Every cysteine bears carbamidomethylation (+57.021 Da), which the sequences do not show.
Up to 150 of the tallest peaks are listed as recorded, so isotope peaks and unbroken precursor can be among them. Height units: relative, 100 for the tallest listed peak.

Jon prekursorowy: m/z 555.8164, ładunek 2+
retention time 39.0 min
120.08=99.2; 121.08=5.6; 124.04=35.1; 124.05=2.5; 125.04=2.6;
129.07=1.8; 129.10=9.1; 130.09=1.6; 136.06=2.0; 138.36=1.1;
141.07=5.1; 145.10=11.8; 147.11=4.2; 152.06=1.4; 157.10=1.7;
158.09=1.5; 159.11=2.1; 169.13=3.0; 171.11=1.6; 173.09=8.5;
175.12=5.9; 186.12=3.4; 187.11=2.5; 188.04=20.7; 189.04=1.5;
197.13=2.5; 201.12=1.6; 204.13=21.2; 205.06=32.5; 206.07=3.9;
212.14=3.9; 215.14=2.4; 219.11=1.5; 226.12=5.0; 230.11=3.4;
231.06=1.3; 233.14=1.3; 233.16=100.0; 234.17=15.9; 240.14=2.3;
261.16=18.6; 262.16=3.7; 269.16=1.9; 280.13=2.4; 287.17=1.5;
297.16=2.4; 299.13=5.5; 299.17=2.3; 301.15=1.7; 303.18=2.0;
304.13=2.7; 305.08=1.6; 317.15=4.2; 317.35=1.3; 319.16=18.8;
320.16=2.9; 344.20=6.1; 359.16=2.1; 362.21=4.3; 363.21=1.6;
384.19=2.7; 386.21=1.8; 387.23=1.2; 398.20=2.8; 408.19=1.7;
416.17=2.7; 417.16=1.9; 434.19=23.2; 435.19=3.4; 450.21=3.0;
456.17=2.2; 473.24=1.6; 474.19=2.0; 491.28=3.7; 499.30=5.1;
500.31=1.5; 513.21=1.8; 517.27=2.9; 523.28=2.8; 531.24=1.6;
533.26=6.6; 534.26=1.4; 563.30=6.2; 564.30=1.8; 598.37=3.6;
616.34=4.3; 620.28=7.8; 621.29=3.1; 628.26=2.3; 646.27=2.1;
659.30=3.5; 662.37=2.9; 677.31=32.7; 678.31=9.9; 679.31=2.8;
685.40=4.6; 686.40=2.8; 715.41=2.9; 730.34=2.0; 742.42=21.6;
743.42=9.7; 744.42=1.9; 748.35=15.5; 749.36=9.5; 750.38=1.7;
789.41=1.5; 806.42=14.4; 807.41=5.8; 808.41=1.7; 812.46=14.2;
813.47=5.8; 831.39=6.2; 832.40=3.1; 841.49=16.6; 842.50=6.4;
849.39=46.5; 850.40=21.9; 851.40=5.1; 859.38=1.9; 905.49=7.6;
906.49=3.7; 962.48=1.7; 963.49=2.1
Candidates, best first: {"LGQPVVVENR": "75%", "IGQPVVVENR": "10%"}
I/L variants: identical fragment masses.
Neutral mass: 1109.618 Da
Peak annotations (best match):
y1-NH3+	158.09
b2+	171.11
y1+	175.12
b3+	299.17
y4+	517.27
y5+	616.34
y6+	715.41
y7+	812.46
y7+ M+1	813.47
Looks chimeric with: FITAGSVDDGK (2+), giving y1+ 147.11, y2+ 204.13, b2+ 261.16, y3+ 319.16, b3+ 362.21, y4+ 434.19, y5+ 533.26, y7+ 677.31, y8+ 748.35, y9+ 849.39, y10+ 962.48

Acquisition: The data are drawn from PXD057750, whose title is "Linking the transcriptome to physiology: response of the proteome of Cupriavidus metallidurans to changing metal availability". The material is from Cupriavidus metallidurans CH34. Cupriavidus metallidurans CH34 and its plasmid-free derivative AE104 were challenged with a toxic metal mix or starved of metals with EDTA and compared with untreated controls. Label-free bottom-up proteomics measured the proteome changes after 3 hours (1.5 cell duplications), in soluble and membrane fractions. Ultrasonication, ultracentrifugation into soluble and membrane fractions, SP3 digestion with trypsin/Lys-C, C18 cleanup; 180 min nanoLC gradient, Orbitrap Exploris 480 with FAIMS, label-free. Digestion was done with trypsin. Spectra were recorded on Orbitrap Exploris 480 using HCD fragmentation.